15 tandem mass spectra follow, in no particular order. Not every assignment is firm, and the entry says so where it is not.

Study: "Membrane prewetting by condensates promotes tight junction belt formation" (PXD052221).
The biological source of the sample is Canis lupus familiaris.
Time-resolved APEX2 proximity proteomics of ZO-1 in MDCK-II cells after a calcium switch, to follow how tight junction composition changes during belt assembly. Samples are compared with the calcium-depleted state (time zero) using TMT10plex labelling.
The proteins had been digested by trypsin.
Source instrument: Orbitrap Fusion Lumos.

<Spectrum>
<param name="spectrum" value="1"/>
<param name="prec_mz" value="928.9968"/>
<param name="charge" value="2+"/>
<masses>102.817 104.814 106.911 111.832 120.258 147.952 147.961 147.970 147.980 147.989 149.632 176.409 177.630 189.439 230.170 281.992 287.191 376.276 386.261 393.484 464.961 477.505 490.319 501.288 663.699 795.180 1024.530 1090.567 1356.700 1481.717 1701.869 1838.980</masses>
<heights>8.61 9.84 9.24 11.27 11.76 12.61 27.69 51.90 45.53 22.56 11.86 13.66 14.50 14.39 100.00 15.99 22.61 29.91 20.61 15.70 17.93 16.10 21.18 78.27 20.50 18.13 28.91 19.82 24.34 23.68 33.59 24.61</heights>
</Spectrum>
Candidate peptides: {"[TMT6plex]-GVDLH[Oxidation]EQSQQNK[TMT6plex]": "likely, 75%"}
Peaks accounted for: 230.170 (tag ion), 287.191 (b1), 376.276 (y1), 386.261 (b2), 490.319 (y2), 501.288 (b3), 1024.530 (b7), 1090.567 (y7), 1356.700 (y9), 1481.717 (b11)

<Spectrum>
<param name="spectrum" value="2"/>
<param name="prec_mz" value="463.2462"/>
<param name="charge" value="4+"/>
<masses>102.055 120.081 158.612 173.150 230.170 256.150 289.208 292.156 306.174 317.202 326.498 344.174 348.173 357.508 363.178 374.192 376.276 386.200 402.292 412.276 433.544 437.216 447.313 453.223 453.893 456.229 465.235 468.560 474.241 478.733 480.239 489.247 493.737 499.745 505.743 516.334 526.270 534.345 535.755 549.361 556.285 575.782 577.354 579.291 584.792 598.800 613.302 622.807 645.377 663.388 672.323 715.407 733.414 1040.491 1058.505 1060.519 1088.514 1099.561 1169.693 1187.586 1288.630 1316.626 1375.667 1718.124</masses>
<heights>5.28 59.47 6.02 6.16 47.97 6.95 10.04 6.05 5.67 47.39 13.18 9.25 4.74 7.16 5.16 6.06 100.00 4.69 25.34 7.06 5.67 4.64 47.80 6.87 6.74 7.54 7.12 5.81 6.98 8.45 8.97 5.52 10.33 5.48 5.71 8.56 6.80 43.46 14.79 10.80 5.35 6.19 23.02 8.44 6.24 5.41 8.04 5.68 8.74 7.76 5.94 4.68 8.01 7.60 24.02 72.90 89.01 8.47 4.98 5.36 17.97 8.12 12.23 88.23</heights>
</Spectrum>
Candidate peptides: {"[TMT6plex]-SLFSSIGEVESAK[TMT6plex] and a calcium ion in place of two protons (+37.947 Da), position not fixed by the fragments": "probable, 90%"}
Peaks accounted for: 102.055 (Imm-E), 120.081 (Imm-F), 230.170 (tag ion), 289.208 (a1), 317.202 (b1), 376.276 (y1), 402.292 (a2), 412.276 (b2-H2O), 447.313 (y2), 493.737 (y7++), 516.334 (y3-H2O), 534.345 (y3), 549.361 (a3), 577.354 (b3), 584.792 (y9-H2O++), 645.377 (y4-H2O), 663.388 (y4), 733.414 (b5-H2O), 1060.519 (a8), 1088.514 (b8), 1099.561 (y8), 1187.586 (b9), 1288.630 (a10), 1316.626 (b10)

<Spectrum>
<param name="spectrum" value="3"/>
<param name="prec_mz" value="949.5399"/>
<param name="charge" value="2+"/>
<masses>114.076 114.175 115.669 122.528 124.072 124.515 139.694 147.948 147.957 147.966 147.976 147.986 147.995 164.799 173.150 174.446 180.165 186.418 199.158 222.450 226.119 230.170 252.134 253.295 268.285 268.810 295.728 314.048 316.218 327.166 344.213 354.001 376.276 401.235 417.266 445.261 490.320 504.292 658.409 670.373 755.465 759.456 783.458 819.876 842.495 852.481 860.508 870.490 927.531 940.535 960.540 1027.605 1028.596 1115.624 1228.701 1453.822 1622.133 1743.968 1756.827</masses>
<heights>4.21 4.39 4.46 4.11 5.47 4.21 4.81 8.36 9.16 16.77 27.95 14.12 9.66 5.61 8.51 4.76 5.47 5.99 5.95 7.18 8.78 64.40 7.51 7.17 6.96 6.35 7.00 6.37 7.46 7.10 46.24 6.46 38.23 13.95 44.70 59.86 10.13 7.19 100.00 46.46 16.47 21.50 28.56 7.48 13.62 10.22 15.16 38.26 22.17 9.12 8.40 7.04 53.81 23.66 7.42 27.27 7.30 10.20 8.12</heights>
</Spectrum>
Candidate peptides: {"[TMT6plex]-NTPQLSPATTPANK[TMT6plex]": "confident, 99%"}
Error: -1.2 ppm | Intensity explained: 70% | Cleavages seen: 10 of 13 | Order not shown by the fragments: P3-Q4, P7-A8, P11-A12
Peaks accounted for: 226.119 (internal PQ), 230.170 (tag ion), 316.218 (a1), 327.166 (internal TPQ), 344.213 (b1), 376.276 (y1), 417.266 (a2), 445.261 (b2), 490.320 (y2), 658.409 (y4), 670.373 (b4), 755.465 (a5), 759.456 (y5), 783.458 (b5), 842.495 (y6-H2O), 852.481 (b6-H2O), 860.508 (y6), 870.490 (b6), 940.535 (precursor-H2O++), 1028.596 (y8), 1115.624 (y9), 1228.701 (y10), 1453.822 (y12)

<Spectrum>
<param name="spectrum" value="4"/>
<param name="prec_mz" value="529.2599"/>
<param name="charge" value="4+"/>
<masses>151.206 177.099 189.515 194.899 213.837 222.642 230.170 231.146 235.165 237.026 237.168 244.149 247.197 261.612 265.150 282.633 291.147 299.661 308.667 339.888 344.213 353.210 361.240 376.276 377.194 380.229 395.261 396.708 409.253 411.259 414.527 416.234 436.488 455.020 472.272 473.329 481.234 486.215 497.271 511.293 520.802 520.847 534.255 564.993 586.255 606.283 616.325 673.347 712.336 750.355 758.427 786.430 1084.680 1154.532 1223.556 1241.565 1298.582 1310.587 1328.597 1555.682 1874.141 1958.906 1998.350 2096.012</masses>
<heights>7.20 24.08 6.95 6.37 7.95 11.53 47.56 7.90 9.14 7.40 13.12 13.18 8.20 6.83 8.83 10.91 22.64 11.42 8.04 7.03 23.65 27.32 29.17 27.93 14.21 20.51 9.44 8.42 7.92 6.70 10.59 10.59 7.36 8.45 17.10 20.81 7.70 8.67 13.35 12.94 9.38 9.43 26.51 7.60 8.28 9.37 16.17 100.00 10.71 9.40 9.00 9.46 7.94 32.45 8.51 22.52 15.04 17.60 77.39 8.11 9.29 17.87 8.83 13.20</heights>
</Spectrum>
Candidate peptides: {"[TMT6plex]-NQGSGLSSSGAGEGQGPK[TMT6plex] with a calcium ion in place of two protons (+37.947 Da); the site is not settled": "probable, 90%"}
Peaks accounted for: 230.170 (tag ion), 237.168 (y2++), 344.213 (b1), 376.276 (y1), 472.272 (b2), 473.329 (y2), 534.255 (y9++), 616.325 (b4), 673.347 (b5), 712.336 (y13-H2O++), 786.430 (b6), 1154.532 (y10), 1223.556 (y11-H2O), 1241.565 (y11), 1310.587 (y12-H2O), 1328.597 (y12)

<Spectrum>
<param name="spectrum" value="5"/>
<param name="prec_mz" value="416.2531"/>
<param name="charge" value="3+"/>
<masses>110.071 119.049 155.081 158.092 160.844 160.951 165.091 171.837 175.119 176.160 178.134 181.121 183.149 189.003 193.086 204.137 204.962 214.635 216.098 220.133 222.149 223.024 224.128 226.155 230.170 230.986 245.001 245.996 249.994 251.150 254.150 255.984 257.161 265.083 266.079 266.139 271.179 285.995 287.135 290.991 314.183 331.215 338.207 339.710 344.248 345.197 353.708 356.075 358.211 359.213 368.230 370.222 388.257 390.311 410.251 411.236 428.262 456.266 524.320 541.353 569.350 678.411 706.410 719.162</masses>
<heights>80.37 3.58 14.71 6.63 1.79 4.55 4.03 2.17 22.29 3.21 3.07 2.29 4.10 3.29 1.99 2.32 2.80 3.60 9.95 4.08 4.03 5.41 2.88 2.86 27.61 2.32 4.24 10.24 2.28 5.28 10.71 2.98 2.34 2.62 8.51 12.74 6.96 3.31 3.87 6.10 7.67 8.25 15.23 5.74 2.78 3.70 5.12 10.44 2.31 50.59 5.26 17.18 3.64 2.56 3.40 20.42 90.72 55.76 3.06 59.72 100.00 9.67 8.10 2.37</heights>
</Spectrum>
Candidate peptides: {"[TMT6plex]-EPIHLPGVR": "confident, 99%"}
Error: -1.7 ppm | Intensity explained: 75% | Cleavages seen: 6 of 8 | Order not shown by the fragments: P6-V8
Peaks accounted for: 110.071 (Imm-H), 155.081 (internal PG), 158.092 (y1-NH3), 175.119 (y1), 214.635 (y4++), 230.170 (tag ion), 251.150 (internal IH), 254.150 (internal PGV), 257.161 (y2-NH3), 271.179 (y5++), 314.183 (y3-NH3), 339.710 (y6++), 353.708 (b4++), 359.213 (b1), 410.251 (b5++), 411.236 (y4-NH3), 428.262 (y4), 456.266 (b2), 524.320 (y5-NH3), 541.353 (y5), 569.350 (b3), 678.411 (y6), 706.410 (b4)

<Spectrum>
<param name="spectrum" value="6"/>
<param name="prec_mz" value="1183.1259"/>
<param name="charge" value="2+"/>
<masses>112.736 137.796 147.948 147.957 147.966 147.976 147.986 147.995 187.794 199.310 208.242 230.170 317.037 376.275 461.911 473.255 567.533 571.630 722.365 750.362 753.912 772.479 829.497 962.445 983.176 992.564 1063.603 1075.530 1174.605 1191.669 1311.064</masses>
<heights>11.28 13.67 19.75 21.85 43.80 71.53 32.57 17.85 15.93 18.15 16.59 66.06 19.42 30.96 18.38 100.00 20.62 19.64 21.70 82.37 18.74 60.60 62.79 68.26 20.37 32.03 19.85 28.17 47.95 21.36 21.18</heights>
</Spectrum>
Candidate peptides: {"[TMT6plex]-AGDYNPDLVQAYGPGLEK[TMT6plex]": "confident, 99%"}
Error: +0.2 ppm | Intensity explained: 60% | Cleavages seen: 10 of 17 | Order not shown by the fragments: A1-D3, Y4-N5, P6-D7, P14-E17
Peaks accounted for: 230.170 (tag ion), 376.275 (y1), 473.255 (b3), 722.365 (a5), 750.362 (b5), 772.479 (y5), 829.497 (y6), 962.445 (b7), 992.564 (y7), 1063.603 (y8), 1075.530 (b8), 1174.605 (b9), 1191.669 (y9)

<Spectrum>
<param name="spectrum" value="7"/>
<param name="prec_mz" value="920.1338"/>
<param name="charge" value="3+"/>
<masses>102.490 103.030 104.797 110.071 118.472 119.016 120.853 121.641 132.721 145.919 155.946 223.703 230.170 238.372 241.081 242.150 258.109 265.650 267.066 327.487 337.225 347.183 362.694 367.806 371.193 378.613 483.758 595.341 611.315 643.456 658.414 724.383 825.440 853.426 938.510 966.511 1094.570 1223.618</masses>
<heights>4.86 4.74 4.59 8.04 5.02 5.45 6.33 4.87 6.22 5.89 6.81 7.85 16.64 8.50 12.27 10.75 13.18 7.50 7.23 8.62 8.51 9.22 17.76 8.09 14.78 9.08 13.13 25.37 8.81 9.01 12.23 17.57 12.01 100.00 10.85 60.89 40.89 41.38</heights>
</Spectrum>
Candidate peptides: {"[TMT6plex]-LHDEEIQELQAQIQDQHVQID": "probable, 90%"}
Error: +0.8 ppm | Intensity explained: 70% | Cleavages seen: 7 of 20 | Order not shown by the fragments: L1-D3, L9-Q16, H17-D21
Peaks accounted for: 110.071 (Imm-H), 230.170 (tag ion), 242.150 (internal IQ), 258.109 (internal QE), 362.694 (b4++), 371.193 (internal EIQ), 483.758 (b6++), 595.341 (b3), 611.315 (y5), 724.383 (b4), 853.426 (b5), 938.510 (a6), 966.511 (b6), 1094.570 (b7), 1223.618 (b8)

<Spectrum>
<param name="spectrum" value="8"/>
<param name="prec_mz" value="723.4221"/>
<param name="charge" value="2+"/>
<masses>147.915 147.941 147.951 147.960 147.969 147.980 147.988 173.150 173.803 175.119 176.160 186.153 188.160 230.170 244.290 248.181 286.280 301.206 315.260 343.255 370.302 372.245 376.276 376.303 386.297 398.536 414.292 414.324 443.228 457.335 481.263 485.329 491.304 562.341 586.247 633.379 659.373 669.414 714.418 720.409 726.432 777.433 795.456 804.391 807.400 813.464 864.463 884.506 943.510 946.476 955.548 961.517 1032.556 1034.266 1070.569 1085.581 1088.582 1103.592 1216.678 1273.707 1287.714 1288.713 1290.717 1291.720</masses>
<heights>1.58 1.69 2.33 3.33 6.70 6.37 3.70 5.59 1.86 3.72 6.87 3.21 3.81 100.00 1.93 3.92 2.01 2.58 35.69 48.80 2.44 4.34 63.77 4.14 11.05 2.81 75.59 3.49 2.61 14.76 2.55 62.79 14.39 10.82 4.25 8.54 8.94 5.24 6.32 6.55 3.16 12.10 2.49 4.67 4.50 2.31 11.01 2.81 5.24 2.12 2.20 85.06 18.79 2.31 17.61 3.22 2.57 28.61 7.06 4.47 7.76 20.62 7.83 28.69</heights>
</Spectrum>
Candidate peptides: {"[TMT6plex]-IAAPSGSAADK[TMT6plex]": "confident, 99%"}
Error: +0.4 ppm | Intensity explained: 78% | Cleavages seen: 10 of 10 | Order not shown by the fragments: none
Peaks accounted for: 230.170 (tag ion), 315.260 (a1), 343.255 (b1), 376.276 (y1), 386.297 (a2), 414.292 (b2), 457.335 (a3), 481.263 (y8++), 485.329 (b3), 491.304 (y2), 562.341 (y3), 633.379 (y4), 669.414 (b5), 714.418 (precursor-H2O++), 720.409 (y5), 726.432 (b6), 777.433 (y6), 795.456 (b7-H2O), 813.464 (b7), 864.463 (y7), 884.506 (b8), 943.510 (y8-H2O), 955.548 (b9), 961.517 (y8), 1032.556 (y9), 1070.569 (b10), 1085.581 (y10-H2O), 1103.592 (y10)

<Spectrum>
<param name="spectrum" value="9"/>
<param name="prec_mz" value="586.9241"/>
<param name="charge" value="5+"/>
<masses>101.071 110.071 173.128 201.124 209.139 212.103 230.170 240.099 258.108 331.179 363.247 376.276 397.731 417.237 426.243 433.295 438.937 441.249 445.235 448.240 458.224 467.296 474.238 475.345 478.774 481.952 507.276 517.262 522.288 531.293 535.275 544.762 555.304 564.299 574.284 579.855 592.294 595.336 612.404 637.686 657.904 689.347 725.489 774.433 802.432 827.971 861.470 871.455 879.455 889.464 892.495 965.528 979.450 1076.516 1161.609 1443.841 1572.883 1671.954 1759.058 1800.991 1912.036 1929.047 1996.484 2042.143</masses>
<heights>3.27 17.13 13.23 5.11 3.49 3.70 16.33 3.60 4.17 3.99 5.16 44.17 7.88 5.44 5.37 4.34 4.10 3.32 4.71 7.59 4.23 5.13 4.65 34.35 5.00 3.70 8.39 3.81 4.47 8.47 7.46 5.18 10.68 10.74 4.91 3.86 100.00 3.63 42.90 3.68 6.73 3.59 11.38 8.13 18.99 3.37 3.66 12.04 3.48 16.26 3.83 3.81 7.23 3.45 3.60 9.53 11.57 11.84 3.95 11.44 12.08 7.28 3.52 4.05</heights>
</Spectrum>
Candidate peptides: {"[TMT6plex]-W[Dioxidation]SGPLSLQEVEERPQHALHVK[TMT6plex]": "probable, 90%"}
Error: +0.9 ppm | Intensity explained: 81% | Cleavages seen: 18 of 20 | Order not shown by the fragments: P14-Q15, H16-A17
Peaks accounted for: 101.071 (Imm-Q), 110.071 (Imm-H), 173.128 (internal LS-CO), 201.124 (internal LS), 230.170 (tag ion), 240.099 (internal QE-H2O), 258.108 (internal QE), 363.247 (y4++), 376.276 (y1), 438.937 (y9+++), 448.240 (b1), 458.224 (internal SLQE), 467.296 (y6++), 475.345 (y2), 481.952 (y10+++), 507.276 (a2), 517.262 (b2-H2O), 535.275 (b2), 564.299 (a3), 574.284 (b3-H2O), 579.855 (y8++), 592.294 (b3), 612.404 (y3), 657.904 (y9++), 689.347 (b4), 725.489 (y4), 774.433 (a5), 802.432 (b5), 827.971 (y12-NH3++), 861.470 (a6), 871.455 (b6-H2O), 889.464 (b6), 892.495 (y13-NH3++), 1443.841 (y10), 1572.883 (y11), 1671.954 (y12), 1800.991 (y13), 1912.036 (y14-NH3), 1929.047 (y14), 2042.143 (y15)

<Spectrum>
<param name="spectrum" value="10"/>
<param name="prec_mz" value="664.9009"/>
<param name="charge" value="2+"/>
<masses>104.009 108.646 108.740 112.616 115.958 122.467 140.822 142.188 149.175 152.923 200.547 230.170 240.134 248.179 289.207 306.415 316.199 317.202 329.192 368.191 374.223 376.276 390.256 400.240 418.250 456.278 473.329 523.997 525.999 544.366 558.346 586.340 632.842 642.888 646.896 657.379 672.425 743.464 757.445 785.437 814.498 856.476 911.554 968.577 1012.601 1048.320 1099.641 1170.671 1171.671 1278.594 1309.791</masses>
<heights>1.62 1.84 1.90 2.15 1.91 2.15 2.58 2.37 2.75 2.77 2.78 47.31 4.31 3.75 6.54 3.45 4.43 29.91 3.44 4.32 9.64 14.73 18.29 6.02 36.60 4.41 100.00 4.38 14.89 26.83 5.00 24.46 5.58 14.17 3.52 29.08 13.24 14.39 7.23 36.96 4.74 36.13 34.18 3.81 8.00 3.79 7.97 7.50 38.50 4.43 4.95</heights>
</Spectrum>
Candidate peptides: {"[TMT6plex]-STPAAQAPK[TMT6plex]": "confident, 99%"}
Error: +0.5 ppm | Intensity explained: 76% | Cleavages seen: 8 of 8 | Order not shown by the fragments: none
Peaks accounted for: 230.170 (tag ion), 240.134 (internal PAA), 289.207 (a1), 317.202 (b1), 368.191 (internal PAAQ), 376.276 (y1), 390.256 (a2), 400.240 (b2-H2O), 418.250 (b2), 456.278 (y7++), 473.329 (y2), 544.366 (y3), 558.346 (a4), 586.340 (b4), 657.379 (b5), 672.425 (y4), 743.464 (y5), 757.445 (a6), 785.437 (b6), 814.498 (y6), 856.476 (b7), 911.554 (y7), 1012.601 (y8)

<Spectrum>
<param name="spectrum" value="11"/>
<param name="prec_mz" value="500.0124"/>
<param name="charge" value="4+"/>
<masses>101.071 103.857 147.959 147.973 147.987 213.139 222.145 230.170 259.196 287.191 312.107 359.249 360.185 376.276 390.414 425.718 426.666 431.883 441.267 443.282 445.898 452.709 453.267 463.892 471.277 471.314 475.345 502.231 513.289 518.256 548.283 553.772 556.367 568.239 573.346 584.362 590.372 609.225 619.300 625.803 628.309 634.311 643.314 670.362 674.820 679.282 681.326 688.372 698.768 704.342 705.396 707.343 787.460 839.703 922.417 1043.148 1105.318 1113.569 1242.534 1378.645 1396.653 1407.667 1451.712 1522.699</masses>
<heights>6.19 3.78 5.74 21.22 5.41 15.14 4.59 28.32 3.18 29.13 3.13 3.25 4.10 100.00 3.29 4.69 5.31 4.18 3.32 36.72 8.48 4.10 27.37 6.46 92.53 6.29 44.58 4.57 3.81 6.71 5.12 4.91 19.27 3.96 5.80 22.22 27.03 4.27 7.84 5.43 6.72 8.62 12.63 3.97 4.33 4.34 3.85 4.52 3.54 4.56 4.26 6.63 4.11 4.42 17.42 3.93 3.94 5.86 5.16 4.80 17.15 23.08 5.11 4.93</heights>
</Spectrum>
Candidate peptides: {"[TMT6plex]-GPSLQGDLAVSDDVK[TMT6plex] + a calcium ion in place of two protons (+37.947 Da) (site open)": "probable, 90%"}
Peaks accounted for: 101.071 (Imm-Q), 230.170 (tag ion), 259.196 (a1), 287.191 (b1), 359.249 (y1-NH3), 376.276 (y1), 443.282 (a3), 453.267 (b3-H2O), 471.277 (b3), 475.345 (y2), 556.367 (a4), 573.346 (y3-NH3), 584.362 (b4), 590.372 (y3), 634.311 (y10-H2O++), 643.314 (y10++), 688.372 (y4-NH3), 705.396 (y4), 707.343 (y11++), 922.417 (b7), 1396.653 (y11-NH3), 1407.667 (b12), 1522.699 (b13)

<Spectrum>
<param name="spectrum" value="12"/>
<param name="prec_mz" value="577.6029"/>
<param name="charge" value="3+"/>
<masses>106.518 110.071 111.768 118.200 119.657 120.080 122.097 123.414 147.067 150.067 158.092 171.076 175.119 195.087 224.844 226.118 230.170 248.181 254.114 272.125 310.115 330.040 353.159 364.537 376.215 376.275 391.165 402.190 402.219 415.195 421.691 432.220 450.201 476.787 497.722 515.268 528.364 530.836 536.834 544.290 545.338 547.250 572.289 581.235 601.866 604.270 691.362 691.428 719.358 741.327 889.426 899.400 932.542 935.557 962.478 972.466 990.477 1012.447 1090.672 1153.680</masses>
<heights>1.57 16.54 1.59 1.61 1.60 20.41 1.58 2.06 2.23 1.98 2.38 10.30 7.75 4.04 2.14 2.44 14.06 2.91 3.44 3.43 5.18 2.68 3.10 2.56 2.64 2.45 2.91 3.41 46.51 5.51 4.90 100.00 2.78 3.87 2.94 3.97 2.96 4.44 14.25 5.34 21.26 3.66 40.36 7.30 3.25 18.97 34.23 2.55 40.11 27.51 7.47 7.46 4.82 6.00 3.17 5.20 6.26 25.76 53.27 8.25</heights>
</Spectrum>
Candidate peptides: {"[TMT6plex]-GDP[Oxidation]GFP[Oxidation]GTHGDP[Oxidation]GSR": "likely, 75%"}
Peaks accounted for: 110.071 (Imm-H), 120.080 (Imm-F), 158.092 (y1-NH3), 171.076 (internal P[Oxidation]G), 175.119 (y1), 195.087 (internal HG), 230.170 (tag ion), 254.114 (internal P[Oxidation]GT-H2O), 272.125 (internal P[Oxidation]GT), 310.115 (internal HGD), 353.159 (internal GTHG), 402.219 (b2), 415.195 (y4-NH3), 421.691 (y8++), 432.220 (y4), 450.201 (y9++), 497.722 (y10-H2O++), 515.268 (b3), 544.290 (a4), 547.250 (y5), 572.289 (b4), 581.235 (internal P[Oxidation]GTHGD), 604.270 (y6), 691.362 (a5), 719.358 (b5), 741.327 (y7), 889.426 (b7), 899.400 (y9), 962.478 (a8), 972.466 (b8-H2O), 990.477 (b8), 1012.447 (y10)

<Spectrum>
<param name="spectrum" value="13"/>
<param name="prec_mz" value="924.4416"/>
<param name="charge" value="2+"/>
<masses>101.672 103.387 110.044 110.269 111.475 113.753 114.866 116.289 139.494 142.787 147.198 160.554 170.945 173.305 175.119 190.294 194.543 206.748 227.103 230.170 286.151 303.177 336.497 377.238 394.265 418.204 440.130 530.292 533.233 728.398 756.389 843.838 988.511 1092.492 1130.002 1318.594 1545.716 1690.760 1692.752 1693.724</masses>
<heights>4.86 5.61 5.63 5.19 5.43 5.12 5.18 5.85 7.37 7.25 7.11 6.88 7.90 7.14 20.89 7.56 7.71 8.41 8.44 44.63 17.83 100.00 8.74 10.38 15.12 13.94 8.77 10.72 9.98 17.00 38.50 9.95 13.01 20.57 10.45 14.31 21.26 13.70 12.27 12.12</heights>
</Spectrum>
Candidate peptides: {"[TMT6plex]-FH[Oxidation]PEPYGLEDDQR": "probable, 90%"}
Error: -0.1 ppm | Intensity explained: 62% | Cleavages seen: 7 of 12 | Order not shown by the fragments: P3-E4, P5-E9
Peaks accounted for: 175.119 (y1), 227.103 (internal PE), 230.170 (tag ion), 286.151 (y2-NH3), 303.177 (y2), 377.238 (b1), 418.204 (y3), 530.292 (b2), 533.233 (y4), 728.398 (a4), 756.389 (b4), 1092.492 (y9), 1318.594 (y11), 1545.716 (b11)

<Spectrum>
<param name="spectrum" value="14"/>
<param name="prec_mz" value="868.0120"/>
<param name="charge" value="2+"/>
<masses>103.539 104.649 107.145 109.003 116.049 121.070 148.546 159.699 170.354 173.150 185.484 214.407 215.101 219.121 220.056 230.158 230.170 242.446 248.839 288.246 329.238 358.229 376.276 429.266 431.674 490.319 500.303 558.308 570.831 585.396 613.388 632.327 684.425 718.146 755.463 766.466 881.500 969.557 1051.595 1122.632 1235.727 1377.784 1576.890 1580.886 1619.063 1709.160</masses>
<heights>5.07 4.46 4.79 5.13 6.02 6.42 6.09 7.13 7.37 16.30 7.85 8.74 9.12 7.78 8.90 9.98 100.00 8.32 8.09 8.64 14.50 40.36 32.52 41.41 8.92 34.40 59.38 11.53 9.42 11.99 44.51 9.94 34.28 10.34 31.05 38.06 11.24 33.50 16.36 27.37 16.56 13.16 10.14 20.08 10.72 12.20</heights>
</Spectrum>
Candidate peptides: {"[TMT6plex]-QAALAAVDYINK[TMT6plex]": "confident, 99%"}
Error: +0.7 ppm | Intensity explained: 70% | Cleavages seen: 10 of 11 | Order not shown by the fragments: Y9-I10
Peaks accounted for: 215.101 (internal VD), 230.170 (tag ion), 358.229 (b1), 376.276 (y1), 429.266 (b2), 490.319 (y2), 500.303 (b3), 585.396 (y3-H2O), 613.388 (b4), 684.425 (b5), 755.463 (b6), 766.466 (y4), 881.500 (y5), 969.557 (b8), 1051.595 (y7), 1122.632 (y8), 1235.727 (y9), 1377.784 (y11)

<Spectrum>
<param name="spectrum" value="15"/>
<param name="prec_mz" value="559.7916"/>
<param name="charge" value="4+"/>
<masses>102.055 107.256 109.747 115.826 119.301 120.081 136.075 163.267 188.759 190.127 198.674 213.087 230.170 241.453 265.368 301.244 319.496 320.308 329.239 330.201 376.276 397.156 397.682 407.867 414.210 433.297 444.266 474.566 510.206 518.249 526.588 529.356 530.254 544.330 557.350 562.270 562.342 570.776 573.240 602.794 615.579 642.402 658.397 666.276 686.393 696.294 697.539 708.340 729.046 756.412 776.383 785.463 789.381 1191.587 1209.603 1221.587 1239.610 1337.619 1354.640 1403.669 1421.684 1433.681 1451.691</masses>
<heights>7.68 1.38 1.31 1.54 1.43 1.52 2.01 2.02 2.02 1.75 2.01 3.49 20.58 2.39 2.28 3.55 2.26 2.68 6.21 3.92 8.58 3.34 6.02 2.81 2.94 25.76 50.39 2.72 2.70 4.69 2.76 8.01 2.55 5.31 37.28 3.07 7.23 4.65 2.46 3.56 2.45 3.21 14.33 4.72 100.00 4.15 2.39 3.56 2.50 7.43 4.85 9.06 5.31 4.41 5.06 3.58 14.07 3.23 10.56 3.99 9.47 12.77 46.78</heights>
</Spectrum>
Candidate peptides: {"[TMT6plex]-VDIEVPDVSIENPEGK[TMT6plex] + a calcium ion in place of two protons (+37.947 Da) (site open)": "probable, 90%"}
Peaks accounted for: 102.055 (Imm-E), 213.087 (internal PD), 230.170 (tag ion), 301.244 (a1), 329.239 (b1), 330.201 (y4++), 376.276 (y1), 433.297 (y2), 444.266 (b2), 518.249 (y7-H2O++), 529.356 (a3), 544.330 (y3-H2O), 557.350 (b3), 562.342 (y3), 570.776 (y8++), 658.397 (a4), 686.393 (b4), 756.412 (y5-NH3), 785.463 (b5), 1239.610 (y9), 1337.619 (y10-NH3), 1354.640 (y10), 1433.681 (y11-H2O), 1451.691 (y11)